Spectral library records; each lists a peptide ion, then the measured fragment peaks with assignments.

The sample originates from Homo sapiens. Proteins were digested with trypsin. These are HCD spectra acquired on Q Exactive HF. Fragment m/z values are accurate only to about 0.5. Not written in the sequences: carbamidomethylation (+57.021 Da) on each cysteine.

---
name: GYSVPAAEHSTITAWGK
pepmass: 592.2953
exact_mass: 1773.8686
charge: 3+
peak_list:
  - [129.1, 114, "y1-H2O"]
  - [130.1, 100]
  - [136.0, 586, "imm. Y"]
  - [141.1, 173]
  - [147.1, 101, "y1"]
  - [159.1, 462, "imm. W"]
  - [169.1, 193]
  - [184.1, 56]
  - [186.1, 75, "y2-H2O"]
  - [187.1, 77, "y2-NH3"]
  - [193.1, 999, "a2"]
  - [194.1, 65]
  - [204.2, 385, "y2"]
  - [221.1, 290, "b2"]
  - [240.1, 161]
  - [290.1, 569, "b3-H2O"]
  - [291.1, 41]
  - [308.2, 260, "b3"]
  - [338.3, 63, "y6^2"]
  - [341.2, 58]
  - [344.2, 42]
  - [361.2, 166]
  - [369.2, 152]
  - [389.1, 73, "b4-H2O"]
  - [390.2, 294, "y3"]
  - [445.8, 117]
  - [455.0, 40]
  - [461.3, 116, "y4"]
  - [478.2, 74]
  - [491.9, 66]
  - [500.9, 112, "y9^2"]
  - [506.2, 123]
  - [562.3, 144, "y5"]
  - [563.2, 40, "y5+i"]
  - [565.4, 47, "y10^2"]
  - [575.2, 54, "b6"]
  - [600.9, 142, "y11^2"]
  - [611.4, 68]
  - [636.5, 169, "y12^2"]
  - [675.5, 109]
  - [676.3, 114, "y13-NH3^2 or y13-H2O^2"]
  - [685.0, 782, "y13^2"]
  - [694.3, 68]
  - [776.4, 111, "y7"]
  - [777.5, 45, "y7+i"]
  - [779.4, 42]
  - [789.4, 62]
  - [807.4, 82]
  - [863.4, 236, "y8"]
  - [864.3, 97, "y8+i"]
  - [890.5, 71]
  - [908.5, 60]
  - [961.4, 142]
  - [962.4, 41]
  - [979.5, 158]
  - [980.5, 43]
  - [1000.5, 167, "y9"]
  - [1001.6, 81, "y9+i"]
  - [1129.6, 94, "y10"]
  - [1165.5, 79]
  - [1200.6, 60, "y11"]
  - [1222.6, 46]
  - [1271.7, 62, "y12"]
  - [1368.6, 59, "y13"]
Est. probability: 99%

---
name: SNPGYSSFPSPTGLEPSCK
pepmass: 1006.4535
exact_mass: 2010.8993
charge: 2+
peak_list:
  - [129.2, 314, "y1-H2O"]
  - [136.1, 189, "imm. Y"]
  - [155.1, 289]
  - [175.2, 783]
  - [199.2, 163]
  - [202.2, 162, "b2"]
  - [227.2, 188]
  - [240.1, 139]
  - [247.2, 149]
  - [257.0, 149]
  - [258.2, 258]
  - [273.2, 122]
  - [290.2, 139]
  - [304.3, 183]
  - [307.1, 224, "y2"]
  - [311.1, 141]
  - [314.3, 191]
  - [318.2, 306]
  - [320.2, 141]
  - [326.2, 150]
  - [327.3, 136]
  - [339.2, 257, "b4-NH3"]
  - [345.2, 125]
  - [346.2, 511]
  - [360.5, 149]
  - [361.2, 119]
  - [362.2, 157]
  - [363.3, 118]
  - [364.2, 303]
  - [369.3, 156]
  - [387.2, 191]
  - [390.1, 161]
  - [394.2, 198, "y3"]
  - [400.3, 156]
  - [404.0, 120]
  - [405.2, 155]
  - [409.3, 155]
  - [439.2, 161]
  - [449.2, 221]
  - [473.4, 218]
  - [474.3, 233, "y4-NH3"]
  - [477.3, 389]
  - [491.2, 999, "y4"]
  - [498.3, 120]
  - [501.3, 166, "b5-H2O"]
  - [522.3, 117]
  - [570.3, 241]
  - [572.4, 335]
  - [588.4, 194, "b6-H2O"]
  - [590.2, 278]
  - [602.3, 232, "y5-H2O"]
  - [603.2, 159]
  - [620.5, 116, "y5"]
  - [645.4, 231]
  - [647.3, 126]
  - [682.4, 305]
  - [733.3, 153, "y6"]
  - [746.4, 264]
  - [942.5, 230]
  - [962.5, 418]
  - [988.5, 598, "y9"]
  - [989.5, 186, "y9+i"]
  - [1172.6, 456, "y11"]
  - [1319.6, 123, "y12"]
Est. probability: 99%

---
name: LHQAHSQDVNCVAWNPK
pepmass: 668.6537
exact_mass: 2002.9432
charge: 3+
peak_list:
  - [120.3, 37]
  - [129.2, 80, "y1-H2O"]
  - [130.1, 58]
  - [147.1, 75, "y1"]
  - [159.1, 64, "imm. W"]
  - [166.1, 68]
  - [212.2, 44]
  - [223.2, 73, "a2"]
  - [226.2, 72]
  - [230.2, 185]
  - [234.1, 113, "b2-NH3"]
  - [244.2, 269, "y2"]
  - [245.1, 43]
  - [251.2, 212, "b2"]
  - [252.1, 40]
  - [261.1, 49]
  - [262.1, 303]
  - [275.1, 42]
  - [276.1, 40]
  - [294.2, 277, "b5^2"]
  - [295.1, 37]
  - [313.2, 37]
  - [328.6, 38]
  - [331.2, 84]
  - [337.2, 59]
  - [341.2, 95, "y3-NH3"]
  - [343.3, 126]
  - [345.1, 83]
  - [346.2, 55]
  - [347.2, 102]
  - [358.3, 131, "y3"]
  - [359.2, 52]
  - [375.1, 165]
  - [379.3, 53, "b3"]
  - [402.1, 100]
  - [402.9, 119]
  - [407.2, 126]
  - [408.2, 37]
  - [409.2, 82]
  - [430.3, 72]
  - [450.3, 73]
  - [458.3, 116]
  - [459.3, 273, "b8^2"]
  - [460.2, 40]
  - [494.6, 71]
  - [508.8, 37, "b9^2"]
  - [521.4, 63]
  - [522.3, 65]
  - [539.2, 45]
  - [544.3, 93, "y4"]
  - [555.4, 54]
  - [566.0, 74, "b10^2"]
  - [587.3, 53, "b5"]
  - [604.3, 999]
  - [605.3, 416]
  - [615.3, 159, "y5"]
  - [616.4, 66, "y5+i"]
  - [646.1, 62]
  - [650.3, 105]
  - [651.3, 80]
  - [714.4, 73, "y6"]
  - [874.4, 40, "y7"]
  - [917.5, 50, "b8"]
  - [988.4, 47, "y8"]
Est. probability: 99%